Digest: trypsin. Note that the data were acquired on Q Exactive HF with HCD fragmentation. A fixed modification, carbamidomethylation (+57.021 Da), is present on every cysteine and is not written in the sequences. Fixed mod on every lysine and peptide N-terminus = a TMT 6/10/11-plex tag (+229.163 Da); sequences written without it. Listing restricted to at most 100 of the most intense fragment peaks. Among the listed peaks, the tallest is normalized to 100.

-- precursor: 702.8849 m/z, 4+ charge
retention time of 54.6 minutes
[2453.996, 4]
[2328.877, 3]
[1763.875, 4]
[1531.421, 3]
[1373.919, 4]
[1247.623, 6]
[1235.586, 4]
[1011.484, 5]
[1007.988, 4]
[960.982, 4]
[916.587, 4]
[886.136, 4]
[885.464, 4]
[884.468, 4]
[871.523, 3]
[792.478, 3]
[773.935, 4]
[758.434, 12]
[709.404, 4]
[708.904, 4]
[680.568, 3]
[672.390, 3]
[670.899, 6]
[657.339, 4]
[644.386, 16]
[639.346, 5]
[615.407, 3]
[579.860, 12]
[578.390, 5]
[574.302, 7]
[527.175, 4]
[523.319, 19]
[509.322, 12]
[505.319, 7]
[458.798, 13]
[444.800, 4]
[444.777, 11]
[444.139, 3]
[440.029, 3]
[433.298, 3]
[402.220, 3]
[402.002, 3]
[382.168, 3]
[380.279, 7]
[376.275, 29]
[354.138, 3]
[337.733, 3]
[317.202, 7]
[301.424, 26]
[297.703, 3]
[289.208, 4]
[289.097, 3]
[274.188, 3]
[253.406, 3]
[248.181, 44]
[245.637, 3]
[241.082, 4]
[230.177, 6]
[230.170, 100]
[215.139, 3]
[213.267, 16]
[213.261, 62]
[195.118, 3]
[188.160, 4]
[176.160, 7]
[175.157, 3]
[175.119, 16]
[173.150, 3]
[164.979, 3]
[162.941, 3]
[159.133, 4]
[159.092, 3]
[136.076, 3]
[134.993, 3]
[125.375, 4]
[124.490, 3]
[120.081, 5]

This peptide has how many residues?
It contains 17 residues.

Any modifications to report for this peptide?
Negative.

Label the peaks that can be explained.
376.28 [y1]; 505.32 [y2]; 444.78 [y5(2+)]; 1763.88 [y12]; 1011.48 [y14(2+)]; 317.20 [b1]; 337.73 [b2(2+)]; 916.59 [b4]; 458.80 [b4(2+)]; 523.32 [b5(2+)]; 579.86 [b6(2+)]; 644.39 [b7(2+)]; 708.90 [b8(2+)]; 960.98 [b12(2+)]; 758.43 [y4-17]; 871.52 [y5-17]; 1247.62 [y8-17]; 289.21 [a1]; 230.17 [intact tag]; 709.40 [b8(2+)+i]

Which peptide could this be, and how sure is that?
SKIEELEEQCSEINREK - confident, 99%

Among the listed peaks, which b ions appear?
b1, b2, b4, b5, b6, b7, b8 and b12.

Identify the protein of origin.
Homer protein homolog 2 (Homer2, Q9QWW1), residues 227 to 243.

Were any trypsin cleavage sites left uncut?
2; cleavage was missed after K2 and R15.